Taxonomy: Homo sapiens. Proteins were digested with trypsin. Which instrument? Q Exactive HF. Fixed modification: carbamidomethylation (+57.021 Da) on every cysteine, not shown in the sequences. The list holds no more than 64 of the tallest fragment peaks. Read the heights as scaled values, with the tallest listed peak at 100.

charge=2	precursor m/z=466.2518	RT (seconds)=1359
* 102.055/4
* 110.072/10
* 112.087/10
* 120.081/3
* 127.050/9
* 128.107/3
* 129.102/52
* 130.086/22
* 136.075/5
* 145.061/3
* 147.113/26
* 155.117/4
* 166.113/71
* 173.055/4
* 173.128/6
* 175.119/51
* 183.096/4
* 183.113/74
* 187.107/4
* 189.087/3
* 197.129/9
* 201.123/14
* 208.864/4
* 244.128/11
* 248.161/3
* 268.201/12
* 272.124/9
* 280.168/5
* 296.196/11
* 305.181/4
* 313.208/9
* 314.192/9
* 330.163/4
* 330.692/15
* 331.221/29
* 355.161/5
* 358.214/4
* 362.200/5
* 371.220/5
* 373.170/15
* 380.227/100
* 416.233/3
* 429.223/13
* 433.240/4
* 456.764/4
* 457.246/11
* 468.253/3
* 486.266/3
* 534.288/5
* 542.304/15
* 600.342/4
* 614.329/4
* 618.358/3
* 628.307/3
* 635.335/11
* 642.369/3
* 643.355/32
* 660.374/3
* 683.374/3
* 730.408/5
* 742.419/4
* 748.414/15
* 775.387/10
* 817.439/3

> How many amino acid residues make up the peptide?
A total of 8 residues.

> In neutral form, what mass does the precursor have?
930.489 Da. Working: subtract the proton mass 1.00728 from the m/z, then multiply by 2.

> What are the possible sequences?
GDVTIDRR
Conf.: 95%
Not ruled out: nothing close

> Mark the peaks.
{"immonium R-NH3": 112.087, "a2": 145.061, "b2": 173.055, "internal VT-CO": 173.128, "y1": 175.119, "internal VT-H2O": 183.113, "internal VT": 201.123, "a3": 244.128, "b3": 272.124, "y4^2": 280.168, "y2-H2O": 313.208, "y2-NH3": 314.192, "internal TID": 330.163, "y5^2": 330.692, "y2": 331.221, "b4-H2O": 355.161, "y6-H2O^2": 371.220, "b4": 373.170, "y6^2": 380.227, "y3-NH3": 429.223, "precursor-H2O^2": 457.246, "internal TIDR": 486.266, "y4-NH3": 542.304, "y5-H2O": 642.369, "y5-NH3": 643.355, "y5": 660.374, "y6-NH3": 742.419}

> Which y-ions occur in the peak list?
y1, y2, y4, y5 and y6.

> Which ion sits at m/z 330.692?
At m/z 330.692: y5^2, corresponding to the last 5 residues (TIDRR), charge 2+.

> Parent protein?
Pleckstrin homology domain-containing family A member 5 (PLEKHA5, Q9HAU0), residues 573 to 580.

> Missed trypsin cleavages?
1, on the C-terminal side of R7.